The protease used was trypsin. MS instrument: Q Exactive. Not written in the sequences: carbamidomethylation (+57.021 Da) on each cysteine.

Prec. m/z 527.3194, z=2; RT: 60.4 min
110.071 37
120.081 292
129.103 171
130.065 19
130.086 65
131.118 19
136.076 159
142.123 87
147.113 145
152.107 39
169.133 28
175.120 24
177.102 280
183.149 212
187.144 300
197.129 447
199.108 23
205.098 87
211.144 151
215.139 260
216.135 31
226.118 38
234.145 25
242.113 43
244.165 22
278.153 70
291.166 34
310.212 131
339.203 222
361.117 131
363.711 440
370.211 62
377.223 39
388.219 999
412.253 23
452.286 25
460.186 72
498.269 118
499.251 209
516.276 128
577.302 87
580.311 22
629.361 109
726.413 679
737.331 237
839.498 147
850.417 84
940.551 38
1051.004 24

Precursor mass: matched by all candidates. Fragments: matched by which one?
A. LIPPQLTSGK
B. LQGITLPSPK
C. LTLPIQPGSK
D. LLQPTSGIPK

Answer: C, LTLPIQPGSK. Series b and y, matched ions: 3 for A, 4 for B, 11 for C and 4 for D.

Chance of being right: 0.99
Fragment annotation: y1-H2O = 129.10, y1-NH3 = 130.09, y1 = 147.11, int LP-CO = 183.15, a2 = 187.14, b2-H2O = 197.13, int LP = 211.14, b2 = 215.14, y2-H2O = 216.14, int QP = 226.12, y2 = 234.15, int PGS = 242.11, y3 = 291.17, b3-H2O = 310.21, int PIQ = 339.20, y7++ = 363.71, y4-H2O = 370.21, y4 = 388.22, int LPIQ = 452.29, y5-H2O = 498.27, y5-NH3 = 499.25, y5 = 516.28, int PIQPGS = 580.31, y6 = 629.36, y7 = 726.41, y8 = 839.50, y9 = 940.55
Probably mixed in: GFICAEVMK (2+, m/z 527.76): b2 = 205.10, y2 = 278.15, y3 = 377.22, y5 = 577.30, y6 = 737.33, y7 = 850.42